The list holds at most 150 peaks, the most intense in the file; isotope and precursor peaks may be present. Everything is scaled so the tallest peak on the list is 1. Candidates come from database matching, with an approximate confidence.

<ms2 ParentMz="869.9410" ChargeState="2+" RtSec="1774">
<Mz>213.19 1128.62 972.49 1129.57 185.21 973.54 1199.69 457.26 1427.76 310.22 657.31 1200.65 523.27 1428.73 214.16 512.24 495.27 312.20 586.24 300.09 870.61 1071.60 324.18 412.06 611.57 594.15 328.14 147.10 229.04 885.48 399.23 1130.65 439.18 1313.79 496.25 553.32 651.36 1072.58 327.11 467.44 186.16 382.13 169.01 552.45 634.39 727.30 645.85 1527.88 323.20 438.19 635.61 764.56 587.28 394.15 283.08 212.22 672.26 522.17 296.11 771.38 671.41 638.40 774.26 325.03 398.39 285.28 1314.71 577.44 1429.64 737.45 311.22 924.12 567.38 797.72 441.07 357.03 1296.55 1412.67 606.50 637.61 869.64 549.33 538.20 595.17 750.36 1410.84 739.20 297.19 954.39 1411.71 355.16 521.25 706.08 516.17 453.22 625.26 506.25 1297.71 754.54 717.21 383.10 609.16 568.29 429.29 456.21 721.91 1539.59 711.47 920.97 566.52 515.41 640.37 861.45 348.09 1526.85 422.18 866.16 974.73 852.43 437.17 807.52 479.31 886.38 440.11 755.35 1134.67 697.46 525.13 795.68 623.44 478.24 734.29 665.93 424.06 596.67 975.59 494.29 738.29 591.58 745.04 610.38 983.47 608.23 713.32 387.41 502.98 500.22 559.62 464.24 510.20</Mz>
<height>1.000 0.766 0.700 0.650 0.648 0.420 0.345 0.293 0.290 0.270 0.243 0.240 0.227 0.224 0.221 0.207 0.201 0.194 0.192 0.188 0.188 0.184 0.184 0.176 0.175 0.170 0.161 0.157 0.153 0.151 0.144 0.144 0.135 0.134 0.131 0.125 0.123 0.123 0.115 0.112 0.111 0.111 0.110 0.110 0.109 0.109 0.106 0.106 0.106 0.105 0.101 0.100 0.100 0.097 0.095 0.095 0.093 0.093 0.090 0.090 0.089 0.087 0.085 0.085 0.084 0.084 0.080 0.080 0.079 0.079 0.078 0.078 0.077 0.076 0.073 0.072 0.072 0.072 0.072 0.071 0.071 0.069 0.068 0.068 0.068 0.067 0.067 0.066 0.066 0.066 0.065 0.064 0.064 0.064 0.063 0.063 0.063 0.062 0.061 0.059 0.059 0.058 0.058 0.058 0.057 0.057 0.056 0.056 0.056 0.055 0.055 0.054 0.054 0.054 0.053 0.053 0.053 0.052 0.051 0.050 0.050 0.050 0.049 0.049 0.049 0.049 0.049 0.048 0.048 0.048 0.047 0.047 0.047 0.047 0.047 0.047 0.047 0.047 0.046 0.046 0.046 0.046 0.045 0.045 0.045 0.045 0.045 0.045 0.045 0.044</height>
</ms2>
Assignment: VLVNNAGVSNNAEFYK, high
Formula: C77H119N21O25 | Calculated mass: 1737.8686 Da | Protein: Short-chain dehydrogenase/reductase SDR (Ccel_0911, B8I8P9) | Species: Ruminiclostridium cellulolyticum | Neutral mass: 1737.867 Da | Cleavage: one end was not made by the enzyme | Residues the ladder does not order: V1-L2
Fragment matches: 147.10 y(1), 185.21 a(2), 213.19 b(2), 310.22 y(2), 312.20 b(3), 398.39 a(4), 439.18 y(3)-18, 440.11 y(3)-18 13C, 457.26 y(3), 512.24 a(5), 523.27 b(5)-17, 586.24 y(4), 587.28 y(4) 13C, 611.57 b(6), 651.36 b(7)-17, 657.31 y(5), 750.36 b(8)-17, 771.38 y(6), 885.48 y(7), 886.38 y(7) 13C, 954.39 y(8)-18, 972.49 y(8), 973.54 y(8) 13C, 1071.60 y(9), 1072.58 y(9) 13C, 1128.62 y(10), 1129.57 y(10) 13C, 1199.69 y(11), 1200.65 y(11) 13C, 1313.79 y(12), 1314.71 y(12) 13C, 1412.67 b(14)-17, 1427.76 y(13), 1428.73 y(13) 13C, 1526.85 y(14)

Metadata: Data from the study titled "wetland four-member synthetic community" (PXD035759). Experimental condition: organism: Ruminiclostridium cellulolyticum + Desulfovibrio vulgaris + Methanospirillum hungatei + Methanosaeta concilii; strain: H10 + Hildenborough + JF-1 + GP6; material: cells (quad-culture cell pellet); medium: modified VM medium with 10 g/L cellulose. The protein sample was treated with trypsin for digestion. How were the spectra acquired? On LTQ Orbitrap Elite, using HCD. Fragment tolerance: 0.5 m/z.